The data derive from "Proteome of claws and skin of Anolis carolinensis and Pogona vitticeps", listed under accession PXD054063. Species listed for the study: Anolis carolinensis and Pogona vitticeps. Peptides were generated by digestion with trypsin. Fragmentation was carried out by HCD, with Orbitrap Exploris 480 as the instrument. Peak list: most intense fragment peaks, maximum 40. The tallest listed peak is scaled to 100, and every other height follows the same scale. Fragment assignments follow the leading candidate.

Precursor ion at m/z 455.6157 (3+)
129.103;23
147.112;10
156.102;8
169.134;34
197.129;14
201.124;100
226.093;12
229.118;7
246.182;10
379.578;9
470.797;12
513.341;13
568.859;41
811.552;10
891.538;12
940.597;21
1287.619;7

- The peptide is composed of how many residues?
  A total of 13 residues.

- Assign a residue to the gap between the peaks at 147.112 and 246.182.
  The gap is 99.070, which matches valine (V), residue mass 99.068.

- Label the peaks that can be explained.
  y1-H2O: 129.103
y1: 147.112
int PV-CO: 169.134
int PV: 197.129
a2: 201.124
b2: 229.118
y2: 246.182
y9^2: 470.797
y5: 513.341
y11^2: 568.859
y8: 811.552
y9: 940.597

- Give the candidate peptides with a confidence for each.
  DIPVEGLKPAVVK
Chance of being right: 0.90

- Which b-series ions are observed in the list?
  b2.

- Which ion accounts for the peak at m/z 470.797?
  You are looking at y9^2 at m/z 470.797, which corresponds to the last 9 residues (EGLKPAVVK), charge 2+.